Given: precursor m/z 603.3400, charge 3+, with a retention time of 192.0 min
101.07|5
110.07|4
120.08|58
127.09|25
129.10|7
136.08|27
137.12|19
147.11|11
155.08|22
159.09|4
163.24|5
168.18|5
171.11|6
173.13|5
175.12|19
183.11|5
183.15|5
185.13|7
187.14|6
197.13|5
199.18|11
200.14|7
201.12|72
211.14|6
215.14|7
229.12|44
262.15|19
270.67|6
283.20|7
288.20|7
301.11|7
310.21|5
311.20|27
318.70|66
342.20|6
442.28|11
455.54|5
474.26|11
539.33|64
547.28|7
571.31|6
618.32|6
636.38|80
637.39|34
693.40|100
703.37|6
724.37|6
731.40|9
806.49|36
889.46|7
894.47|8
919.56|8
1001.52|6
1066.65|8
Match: DLLGQDVFLIGPPGPLR isolated at M+1
Assignment confidence: 85%
Mods: none | Monoisotopic mass: 1806.0040 Da | Explained intensity: 68% | Bonds covered: 10 of 16 | Protein's organism: Homo sapiens | Observed mass: 1806.998 Da (M+1 peak)
Explained peaks: 693.40 is y7, 636.38 is y6, 201.12 is a2, 318.70 is y6^2, 539.33 is y5, 120.08 is immonium F, 229.12 is b2, 806.49 is y8, 127.09 is int(GP-CO), 155.08 is int(GP), 175.12 is y1, 442.28 is y4, 1066.65 is y10, 301.11 is int(GQD), 288.20 is y2, 1001.52 is b9, 342.20 is b3, 211.14 is int(PL), 171.11 is int(LG), 183.15 is int(PL-CO), 101.07 is immonium Q

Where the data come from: This sample is of Homo sapiens origin. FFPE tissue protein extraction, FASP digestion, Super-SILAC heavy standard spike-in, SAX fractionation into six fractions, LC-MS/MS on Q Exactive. Conditions of this sample: material: prostate tissue, formalin-fixed paraffin-embedded; method: Super-SILAC spike-in standard, SAX fractionation, Q Exactive; extract: whole cell protein extract, FASP digest. The proteins had been digested by trypsin. The peptide ions were fragmented by HCD.